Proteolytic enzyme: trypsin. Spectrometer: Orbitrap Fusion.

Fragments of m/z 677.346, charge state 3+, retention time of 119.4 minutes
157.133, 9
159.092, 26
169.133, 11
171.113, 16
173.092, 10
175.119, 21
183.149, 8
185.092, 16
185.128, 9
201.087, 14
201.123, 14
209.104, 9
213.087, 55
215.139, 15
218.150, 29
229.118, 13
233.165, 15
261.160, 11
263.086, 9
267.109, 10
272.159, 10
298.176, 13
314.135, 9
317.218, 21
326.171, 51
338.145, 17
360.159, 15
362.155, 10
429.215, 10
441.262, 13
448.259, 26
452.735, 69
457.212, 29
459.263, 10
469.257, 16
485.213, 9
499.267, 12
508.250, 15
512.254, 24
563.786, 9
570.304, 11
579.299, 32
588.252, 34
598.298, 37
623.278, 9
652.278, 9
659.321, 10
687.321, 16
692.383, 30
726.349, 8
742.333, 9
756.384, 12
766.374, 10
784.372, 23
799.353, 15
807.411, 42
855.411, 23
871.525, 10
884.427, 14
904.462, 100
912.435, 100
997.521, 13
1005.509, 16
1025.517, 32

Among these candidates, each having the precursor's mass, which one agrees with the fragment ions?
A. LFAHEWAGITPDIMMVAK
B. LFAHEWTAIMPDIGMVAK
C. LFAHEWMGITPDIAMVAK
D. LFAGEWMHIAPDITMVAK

Best fit: A
b and y ions matched to peaks: 17 for A, 7 for B, 8 for C and 4 for D.

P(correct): 0.99
Annotated peaks: 912.435 -> b8; 904.462 -> y8; 452.735 -> y8++; 213.087 -> internal PD; 326.171 -> internal PDI; 807.411 -> y7; 598.298 -> b5; 588.252 -> internal PDIMM; 579.299 -> y5; 1025.517 -> b9; 692.383 -> y6; 457.212 -> internal PDIM; 218.150 -> y2; 448.259 -> y4; 159.092 -> immonium W; 855.411 -> b7; 784.372 -> b6; 317.218 -> y3; 338.145 -> internal AHE; 185.092 -> internal PD-CO; 1005.509 -> y9; 469.257 -> b4; 687.321 -> internal PDIMMV; 171.113 -> internal GI; 215.139 -> internal IT; 233.165 -> a2; 360.159 -> internal DIM; 201.123 -> y2-NH3; 997.521 -> a9; 229.118 -> internal DI; 441.262 -> a4; 756.384 -> a6; 570.304 -> a5; 261.160 -> b2; 267.109 -> internal HE; 272.159 -> internal GIT; 362.155 -> internal MMV; 314.135 -> internal TPD; 263.086 -> internal MM; 485.213 -> internal FAHE; 563.786 -> b10++; 209.104 -> internal AH